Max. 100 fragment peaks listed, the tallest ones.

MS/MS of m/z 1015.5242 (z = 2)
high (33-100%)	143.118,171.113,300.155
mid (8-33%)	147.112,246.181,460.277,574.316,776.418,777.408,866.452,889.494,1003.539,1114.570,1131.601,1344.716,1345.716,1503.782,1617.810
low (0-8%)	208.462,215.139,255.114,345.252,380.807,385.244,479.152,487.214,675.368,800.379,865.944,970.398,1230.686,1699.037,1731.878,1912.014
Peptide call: AVEIN(+0.98)GTNVQNLTTNDVVK
Conf.: 0.80
Lower-ranked matches: AVEINGTN(+0.98)VQNLTTNDVVK [0.15]
Source protein: PDZ domain-containing protein (TRIADDRAFT_52081, B3RLQ2); Observed mass: 2029.034 Da
Fragment assignments (best match):
* 300.16 = b_3
* 171.11 = b_2
* 143.12 = a_2
* 1617.81 = y_15
* 776.42 = y_7
* 1131.60 = y_10
* 1003.54 = y_9
* 1114.57 = y_10-NH3
* 889.49 = y_8
* 246.18 = y_2
* 147.11 = y_1
* 460.28 = y_4
* 1345.72 = y_12 isotope
* 1344.72 = y_12
* 574.32 = y_5
* 1230.69 = y_11
* 215.14 = int. LT
* 675.37 = y_6
* 800.38 = b_8
* 865.94 = y_16++
* 345.25 = y_3

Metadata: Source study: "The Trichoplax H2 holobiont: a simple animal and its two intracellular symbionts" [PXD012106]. This one is from Trichoplax sp. H2. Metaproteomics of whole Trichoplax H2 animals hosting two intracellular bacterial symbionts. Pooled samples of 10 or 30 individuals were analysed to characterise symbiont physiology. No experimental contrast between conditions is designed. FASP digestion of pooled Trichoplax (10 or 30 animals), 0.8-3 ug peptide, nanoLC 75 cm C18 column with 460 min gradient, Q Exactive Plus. Conditions of this sample: material: whole animals. The digest was prepared with trypsin. The experiment used HCD for fragmentation.